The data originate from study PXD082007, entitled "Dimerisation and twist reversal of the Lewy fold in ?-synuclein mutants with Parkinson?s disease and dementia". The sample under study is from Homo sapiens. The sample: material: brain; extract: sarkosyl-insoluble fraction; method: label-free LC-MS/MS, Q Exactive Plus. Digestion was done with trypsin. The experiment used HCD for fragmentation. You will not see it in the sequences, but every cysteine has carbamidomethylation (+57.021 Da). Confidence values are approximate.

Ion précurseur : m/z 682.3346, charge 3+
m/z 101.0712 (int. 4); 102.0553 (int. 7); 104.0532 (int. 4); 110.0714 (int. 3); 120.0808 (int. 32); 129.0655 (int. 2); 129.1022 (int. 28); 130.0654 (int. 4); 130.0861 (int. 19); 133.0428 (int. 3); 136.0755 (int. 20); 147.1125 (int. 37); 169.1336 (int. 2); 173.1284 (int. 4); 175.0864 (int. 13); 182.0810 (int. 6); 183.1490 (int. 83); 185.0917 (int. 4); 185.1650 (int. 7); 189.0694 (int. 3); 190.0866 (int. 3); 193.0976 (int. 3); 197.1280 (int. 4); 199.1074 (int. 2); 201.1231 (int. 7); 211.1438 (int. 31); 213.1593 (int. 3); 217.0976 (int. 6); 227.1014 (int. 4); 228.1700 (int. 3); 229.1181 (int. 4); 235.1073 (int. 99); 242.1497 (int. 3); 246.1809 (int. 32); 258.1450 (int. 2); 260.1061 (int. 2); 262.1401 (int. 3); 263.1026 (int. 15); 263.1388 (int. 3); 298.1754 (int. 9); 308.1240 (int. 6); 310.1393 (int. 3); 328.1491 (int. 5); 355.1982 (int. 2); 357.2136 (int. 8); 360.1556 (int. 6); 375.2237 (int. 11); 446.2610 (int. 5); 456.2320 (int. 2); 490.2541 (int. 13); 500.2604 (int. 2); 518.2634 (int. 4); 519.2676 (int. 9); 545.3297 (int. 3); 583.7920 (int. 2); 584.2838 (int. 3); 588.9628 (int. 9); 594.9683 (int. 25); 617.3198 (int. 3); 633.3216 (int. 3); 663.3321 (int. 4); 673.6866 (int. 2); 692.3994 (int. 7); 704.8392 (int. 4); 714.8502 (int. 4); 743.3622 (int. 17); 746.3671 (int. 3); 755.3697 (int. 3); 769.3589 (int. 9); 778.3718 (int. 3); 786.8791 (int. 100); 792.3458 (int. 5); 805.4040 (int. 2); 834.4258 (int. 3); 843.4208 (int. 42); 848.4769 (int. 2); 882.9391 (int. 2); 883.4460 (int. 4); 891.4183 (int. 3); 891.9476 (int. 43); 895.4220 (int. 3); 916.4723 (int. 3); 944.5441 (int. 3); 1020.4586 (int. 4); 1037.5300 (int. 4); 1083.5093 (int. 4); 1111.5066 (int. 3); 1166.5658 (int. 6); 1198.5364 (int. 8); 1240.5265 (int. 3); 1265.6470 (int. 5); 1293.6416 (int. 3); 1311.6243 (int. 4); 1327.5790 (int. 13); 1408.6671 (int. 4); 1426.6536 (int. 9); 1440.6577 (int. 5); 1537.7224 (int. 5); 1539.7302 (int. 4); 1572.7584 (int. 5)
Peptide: DFPLSGYVELRYDDEVK, probability 0.99
Molecular formula: C93H137N21O31
Calculated monoisotopic mass: 2043.9789 Da
Precursor error: +1.5 ppm
Intensity explained: 76%
Annotation: 786.8791 = y_13 2+ | 235.1073 = a_2 | 183.1490 = internal PL-CO | 891.9476 = y_15 2+ | 843.4208 = y_14 2+ | 147.1125 = y_1 | 120.0808 = imm F | 246.1809 = y_2 | 211.1438 = internal PL | 129.1022 = y_1-H2O | 594.9683 = y_15 3+ | 136.0755 = imm Y | 130.0861 = y_1-NH3 | 743.3622 = y_12 2+ | 263.1026 = b_2 | 490.2541 = y_4 | 375.2237 = y_3 | 298.1754 = internal PLS | 519.2676 = y_8 2+ | 357.2136 = y_3-H2O | 102.0553 = imm E | 201.1231 = internal LS | 360.1556 = b_3 | 1166.5658 = y_9 | 308.1240 = internal SGY | 1572.7584 = y_13 | 1537.7224 = b_13-H2O | 1265.6470 = y_10 | 883.4460 = y_15-H2O 2+ isotope | 1037.5300 = y_8 | 173.1284 = internal LS-CO | 714.8502 = y_11 2+ | 229.1181 = internal VE | 518.2634 = internal PLSGY | 228.1700 = y_2-H2O | 633.3216 = y_10 2+ | 263.1388 = internal YV | 834.4258 = y_14-H2O 2+ | 778.3718 = b_13 2+ | 583.7920 = y_9 2+ | 258.1450 = internal LSG | 355.1982 = internal PLSG | 882.9391 = y_15-H2O 2+